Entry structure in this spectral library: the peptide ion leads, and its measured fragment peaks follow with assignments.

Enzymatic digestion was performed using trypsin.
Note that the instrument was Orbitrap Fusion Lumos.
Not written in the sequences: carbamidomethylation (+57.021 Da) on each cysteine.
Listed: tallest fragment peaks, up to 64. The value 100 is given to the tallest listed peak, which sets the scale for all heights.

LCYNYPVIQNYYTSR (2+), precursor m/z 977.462
131.118 11
133.042 3 immonium C(cam)
136.076 12 immonium Y
157.133 3
169.133 3 internal-PV-CO
175.119 4 y1
183.112 2
197.128 4 internal-PV
233.091 3
242.151 2 internal-IQ
246.127 4 a2
250.118 3 internal-YN-CO
257.093 4
262.150 1 y2
274.089 1
274.122 22 b2
278.114 12 internal-YN
296.106 4 internal-CY-CO
301.154 1
310.212 2 internal-PVI
324.101 4 internal-CY
346.175 5 y3-NH3
363.199 5 y3
364.167 4
375.128 2
391.198 3
392.162 3
396.155 2
406.175 1
437.186 4 b3
438.141 8 internal-CYN
438.268 2 internal-PVIQ
441.177 3 internal-YNY
506.209 2
509.237 1 y4-NH3
526.264 6 y4
534.200 1 b4-NH3
551.231 2 b4
552.219 1
555.218 1
573.209 2
601.206 3 internal-CYNY
669.270 4
686.293 2 a5
689.324 4 y5
714.288 4 b5
772.206 1
786.351 1 y6-NH3
803.365 8 y6
914.408 2 y7-NH3
931.426 13 y7
1044.509 13 y8
1143.573 7 y9
1222.616 5 y10-H2O
1224.585 2
1240.629 100 y10
1268.569 1
1269.552 2
1403.688 12 y11
1405.668 2
1517.731 7 y12
1680.795 6 y13
1893.845 1
Posterior probability: 0.99

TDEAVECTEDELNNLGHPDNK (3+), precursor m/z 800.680
102.055 7 immonium E
129.066 12
129.102 7 y1-H2O
143.118 10 internal-AV-CO
171.076 16
171.112 30 internal-AV
175.118 7
185.165 7
189.087 23 a2
199.070 5 b2-H2O
201.087 14 internal-EA
201.123 5
213.160 5
217.081 63 b2
235.144 5
239.175 12
245.077 17 internal-DE
261.155 27 y2
263.138 5
272.069 5 internal-EC-H2O
284.196 58
290.080 6 internal-EC
316.113 15 internal-DEA
328.113 11 b3-H2O
334.175 5
346.124 42 b3
355.270 11
373.115 11
376.180 8 y3
383.264 10
399.148 10 b4-H2O
400.231 6
417.160 33 b4
447.257 5
473.235 75 y4
480.259 8
497.282 77
506.155 5 internal-CTED
610.292 10 y5
626.323 8
667.314 25 y6
740.368 21
780.394 11 y7
871.407 24
878.385 6 y15++
894.442 13 y8
991.460 6 y9-NH3
992.450 8 y17++
999.464 13
1008.481 25 y9
1038.453 9
1056.486 82
1121.564 13 y10
1202.527 7
1219.549 100
1251.613 5
1318.620 19
1348.607 5 y12-NH3
1365.628 11 y12
1494.662 7 y13
1738.741 5 y15-NH3
1756.750 6
1867.766 7 y16-NH3
1884.795 10 y16
Posterior probability: 0.99